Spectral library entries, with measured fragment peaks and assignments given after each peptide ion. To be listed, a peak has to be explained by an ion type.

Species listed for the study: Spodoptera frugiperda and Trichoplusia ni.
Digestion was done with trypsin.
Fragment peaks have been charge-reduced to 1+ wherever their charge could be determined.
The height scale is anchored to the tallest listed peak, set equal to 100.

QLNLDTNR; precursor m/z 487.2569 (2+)
175.119  49 y1,
200.139  17 LN-CO internal,
214.155  47 a2,
224.139  31 b2-H2O,
225.123  29 b2-NH3,
228.134  13 LN internal,
242.150  13 b2,
272.135  13 y2-NH3,
289.161  11 y2,
338.182  14 b3-H2O,
339.165  44 b3-NH3,
373.181  10 y3-NH3,
390.209  93 y3,
505.236  80 y4,
618.321  41 y5,
732.362  100 y6,
845.446  13 y7
Estimated probability: 99%

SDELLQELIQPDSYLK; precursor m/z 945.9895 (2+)
129.102  17 y1-H2O,
136.076  17 imm Y,
147.113  20 y1,
203.066  39 b2,
242.150  21 LQ internal,
243.133  19 EL internal,
260.197  14 y2,
332.108  83 b3,
371.191  24 LQE internal,
427.182  13 b4-H2O,
445.193  46 b4,
510.292  23 y4,
558.273  14 b5,
722.370  100 y6,
833.404  38 y7-NH3,
963.514  25 y8,
1076.599  22 y9,
1333.692  14 y11
Estimated probability: 99%

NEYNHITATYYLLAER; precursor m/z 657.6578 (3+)
110.072  23 imm H,
136.076  100 imm Y,
157.134  9 LA-CO internal,
175.119  32 y1,
185.129  9 LA internal,
216.098  8 a2,
244.092  7 b2,
375.198  19 y3,
488.283  37 y4,
601.367  32 y5,
764.430  29 y6,
771.339  9 b6,
927.503  10 y7,
943.443  6 b8,
1026.465  13 b9-H2O,
1200.633  6 y10
Estimated probability: 99%

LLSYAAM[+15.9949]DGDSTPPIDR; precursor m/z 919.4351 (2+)
136.076  16 imm Y,
175.119  46 y1,
199.181  31 a2,
201.123  6 LS internal,
223.108  15 SY-CO internal,
227.175  26 b2,
235.107  7 YA internal,
251.103  16 SY internal,
290.145  12 y2,
296.197  18 b3-H2O,
304.129  6 SYA-H2O internal,
306.144  6 YAA internal,
314.207  16 b3,
322.140  25 SYA internal,
393.177  7 SYAA internal,
423.225  5 PPID internal,
435.224  10 LSYA internal,
500.284  16 y4,
579.326  6 y5-H2O,
580.312  12 y5-NH3,
597.336  100 y5,
698.386  12 y6,
785.416  38 y7,
900.440  9 y8,
957.463  37 y9,
1072.491  31 y10,
1155.529  22 y11-CH4SO,
1219.524  14 y11,
1226.564  36 y12-CH4SO,
1290.562  17 y12,
1297.603  21 y13-CH4SO,
1361.605  11 y13,
1547.699  9 y15-CH4SO
Estimated probability: 99%

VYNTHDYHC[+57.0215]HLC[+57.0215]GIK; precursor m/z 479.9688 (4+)
110.072  37 imm H,
129.102  46 y1-H2O,
130.086  30 y1-NH3,
136.076  100 imm Y,
147.113  33 y1,
235.144  14 a2,
477.248  11 y4,
590.333  8 y5,
727.389  12 y6,
887.422  12 y7,
1024.478  9 y8,
1302.574  9 y10,
1439.629  15 y11,
1540.676  7 y12
Estimated probability: 99%